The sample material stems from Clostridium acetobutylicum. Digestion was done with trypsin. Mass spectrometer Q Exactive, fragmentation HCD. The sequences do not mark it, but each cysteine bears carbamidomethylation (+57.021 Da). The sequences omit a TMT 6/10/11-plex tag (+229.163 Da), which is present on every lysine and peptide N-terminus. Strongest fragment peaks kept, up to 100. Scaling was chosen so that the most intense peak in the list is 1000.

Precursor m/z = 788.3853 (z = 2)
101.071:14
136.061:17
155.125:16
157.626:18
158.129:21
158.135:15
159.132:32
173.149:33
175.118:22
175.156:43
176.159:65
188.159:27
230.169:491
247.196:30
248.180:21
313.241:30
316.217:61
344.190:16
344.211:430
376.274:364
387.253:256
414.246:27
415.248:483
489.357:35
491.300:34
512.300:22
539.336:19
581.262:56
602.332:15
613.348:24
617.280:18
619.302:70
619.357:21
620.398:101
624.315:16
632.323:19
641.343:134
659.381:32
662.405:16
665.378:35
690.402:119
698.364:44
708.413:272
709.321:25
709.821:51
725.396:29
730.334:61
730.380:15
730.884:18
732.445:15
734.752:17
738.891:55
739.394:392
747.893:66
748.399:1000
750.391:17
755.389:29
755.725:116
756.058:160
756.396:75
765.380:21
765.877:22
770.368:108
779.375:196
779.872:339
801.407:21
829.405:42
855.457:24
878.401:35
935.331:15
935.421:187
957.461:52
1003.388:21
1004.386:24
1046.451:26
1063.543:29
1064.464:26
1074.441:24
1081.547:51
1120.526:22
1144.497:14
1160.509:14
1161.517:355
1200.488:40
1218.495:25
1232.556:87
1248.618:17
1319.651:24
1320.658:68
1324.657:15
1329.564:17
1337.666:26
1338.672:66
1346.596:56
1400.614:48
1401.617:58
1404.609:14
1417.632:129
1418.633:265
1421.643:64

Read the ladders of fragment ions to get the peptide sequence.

Precursor: m/z 788.3853; charge: 2+; neutral mass: 1574.756 Da.

y series, reading in from the C-terminus, initial value water plus a proton (19.018):
y1 376.274: +357.256 = K(+229.16)
y2 619.302: +243.028 = Y(+79.97)
y4 878.401: +259.099 = possibly C(+57.02) + V, or M + Q (order not shown)
y5 935.421: +57.020 = G
y6 1064.464: +129.043 = E
y7 1161.517: +97.053 = P
y8 1232.556: +71.039 = A
The last y ion falls 343.21 short of MH+, which corresponds to N with the terminal +229.16

Start at 1.007 (a proton) and follow the b series from the N-terminus:
b1 344.211: +343.204 = N with the terminal +229.16
b2 415.248: +71.037 = A
b3 512.300: +97.052 = P
b4 641.343: +129.043 = E
b5 698.364: +57.021 = G
b6 829.405: +131.041 = M
b7 957.461: +128.056 = Q
b8 1200.488: +243.027 = Y(+79.97)
What is left from the last b ion to MH+ less water: 357.26 = K(+229.16)

The assignment is NAPEGMQY[Phospho]K, and calculation gives its mass as 1574.757 Da.

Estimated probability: 0.99
Matched peaks:
230.17  whole tag
415.25  b2
344.21  b1
739.39  parent-98^2+
376.27  y1
1161.52  y7
779.87  parent-17^2+
387.25  a2
779.38  parent-18^2+
935.42  y5
641.34  b4
1232.56  y8
619.30  y2
730.33  y3-17
316.22  a1
581.26  y7^2+
957.46  b7
698.36  b5
829.41  b6
1200.49  b8
878.40  y4
1046.45  y6-18
1064.46  y6
613.35  a4
512.30  b3
801.41  a6
624.32  b4-17
101.07  imm. Q
1144.50  y7-17